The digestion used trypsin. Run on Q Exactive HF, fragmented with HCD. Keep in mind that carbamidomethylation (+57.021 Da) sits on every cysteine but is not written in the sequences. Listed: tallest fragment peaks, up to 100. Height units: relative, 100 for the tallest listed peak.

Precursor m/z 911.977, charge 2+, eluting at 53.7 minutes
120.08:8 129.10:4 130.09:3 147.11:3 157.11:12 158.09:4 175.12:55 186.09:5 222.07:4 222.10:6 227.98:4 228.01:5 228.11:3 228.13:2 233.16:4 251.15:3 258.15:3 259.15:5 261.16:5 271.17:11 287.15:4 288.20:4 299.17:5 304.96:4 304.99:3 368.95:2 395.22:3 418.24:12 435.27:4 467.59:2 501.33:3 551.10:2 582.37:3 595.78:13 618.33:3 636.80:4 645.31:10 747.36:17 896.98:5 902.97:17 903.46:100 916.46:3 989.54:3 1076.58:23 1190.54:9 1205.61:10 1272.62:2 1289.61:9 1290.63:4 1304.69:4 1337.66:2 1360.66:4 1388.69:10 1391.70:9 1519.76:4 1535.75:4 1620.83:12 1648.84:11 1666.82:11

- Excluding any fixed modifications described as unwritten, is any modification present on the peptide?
  No, nothing to report.

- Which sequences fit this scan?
  RFQSVESGANNVVFIR, 99%

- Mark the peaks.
  175.12 y1, 288.20 y2, 435.27 y3, 989.54 y9, 1076.58 y10, 1205.61 y11, 1304.69 y12, 1391.70 y13, 1519.76 y14, 1666.82 y15, 618.33 b5, 747.36 b6, 1190.54 b11, 595.78 b11++, 1289.61 b12, 645.31 b12++, 1388.69 b13, 1535.75 b14, 1648.84 b15, 157.11 y1-H2O, 158.09 y1-NH3, 271.17 y2-NH3, 418.24 y3-NH3, 287.15 b2-NH3, 636.80 b12-NH3++, 1620.83 a15, 902.97 p-H2O++, 903.46 p-NH3++, 186.09 int AN, 233.16 int FI-CO, 261.16 int FI, 120.08 imm(F)